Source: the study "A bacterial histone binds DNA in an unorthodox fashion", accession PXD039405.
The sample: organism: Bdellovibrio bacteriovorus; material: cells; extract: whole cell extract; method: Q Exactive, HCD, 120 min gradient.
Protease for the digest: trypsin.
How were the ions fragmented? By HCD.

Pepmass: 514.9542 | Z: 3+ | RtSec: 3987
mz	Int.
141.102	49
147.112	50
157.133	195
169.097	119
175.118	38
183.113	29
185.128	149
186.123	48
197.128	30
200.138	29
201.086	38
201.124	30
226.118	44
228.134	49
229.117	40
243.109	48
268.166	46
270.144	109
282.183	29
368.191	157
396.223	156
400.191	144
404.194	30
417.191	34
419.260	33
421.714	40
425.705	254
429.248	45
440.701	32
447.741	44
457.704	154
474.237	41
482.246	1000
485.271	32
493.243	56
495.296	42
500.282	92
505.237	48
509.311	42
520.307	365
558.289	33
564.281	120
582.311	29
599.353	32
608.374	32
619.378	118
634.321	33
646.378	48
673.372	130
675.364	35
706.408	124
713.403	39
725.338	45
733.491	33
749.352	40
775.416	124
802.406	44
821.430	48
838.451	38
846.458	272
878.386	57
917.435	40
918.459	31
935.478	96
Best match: VPAININDSVTK(+57.02)SK
Assignment confidence: medium
Precursor neutral mass: 1541.841 Da
Labelled peaks:
- y1, 147.112
- b2, 197.128
- b3, 268.166
- y3, 419.260
- b5, 495.296
- y4, 520.307
- b6, 608.374
- y5, 619.378
- y6, 706.408
- y7, 821.430
- y8-NH3, 918.459
- y8, 935.478